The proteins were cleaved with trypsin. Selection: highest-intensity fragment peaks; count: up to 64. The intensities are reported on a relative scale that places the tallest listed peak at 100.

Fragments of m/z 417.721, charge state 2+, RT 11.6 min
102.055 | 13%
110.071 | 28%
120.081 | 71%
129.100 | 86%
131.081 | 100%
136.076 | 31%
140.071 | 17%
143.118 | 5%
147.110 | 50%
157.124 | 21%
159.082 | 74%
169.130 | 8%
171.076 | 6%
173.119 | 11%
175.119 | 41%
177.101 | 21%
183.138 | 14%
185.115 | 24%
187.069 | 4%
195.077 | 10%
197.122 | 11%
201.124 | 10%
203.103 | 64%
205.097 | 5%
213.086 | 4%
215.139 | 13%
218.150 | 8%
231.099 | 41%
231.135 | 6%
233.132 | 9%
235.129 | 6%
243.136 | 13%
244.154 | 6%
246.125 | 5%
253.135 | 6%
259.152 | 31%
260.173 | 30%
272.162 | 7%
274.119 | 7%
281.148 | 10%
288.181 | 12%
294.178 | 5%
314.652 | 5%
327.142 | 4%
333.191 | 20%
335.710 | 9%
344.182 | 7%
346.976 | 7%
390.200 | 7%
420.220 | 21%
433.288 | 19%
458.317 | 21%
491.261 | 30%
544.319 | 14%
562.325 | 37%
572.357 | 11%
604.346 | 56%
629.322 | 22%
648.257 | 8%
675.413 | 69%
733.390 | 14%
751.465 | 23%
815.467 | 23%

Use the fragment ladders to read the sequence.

Given a precursor m/z of 417.721 and a charge of 2+, the neutral mass equals 833.427 Da.

y series (read from the C-terminus; start 19.018, water plus a proton):
y1 147.110: +128.092 = K
y2 333.191: +186.081 = W
y3 420.220: +87.029 = S
y4 491.261: +71.041 = A
y5 604.346: +113.085 = L/I
y6 733.390: +129.044 = E
From: last y ion; to: whole peptide (MH+); difference: 101.04 = T

b ions, from the N-terminus, starting at a proton (1.007):
b2 231.099: +230.092 = possibly E + T, or M + V (order not shown)
b3 344.182: +113.083 = L/I

Calculated mass 833.428 Da; matched peptide TEIASWK. The steps do not tell L from I, so the letters chosen there are not shown by the ladders.

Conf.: very strong
Peak annotations: 147.110 = y_1 +K; 333.191 = y_2 +W; 420.220 = y_3 +S; 491.261 = y_4 +A; 604.346 = y_5 +I; 733.390 = y_6 +E; 231.099 = b_2 +TE; 344.182 = b_3 +I; 213.086 = b_2-H2O; 203.103 = a_2; 272.162 = internal-IAS; 102.055 = imm. E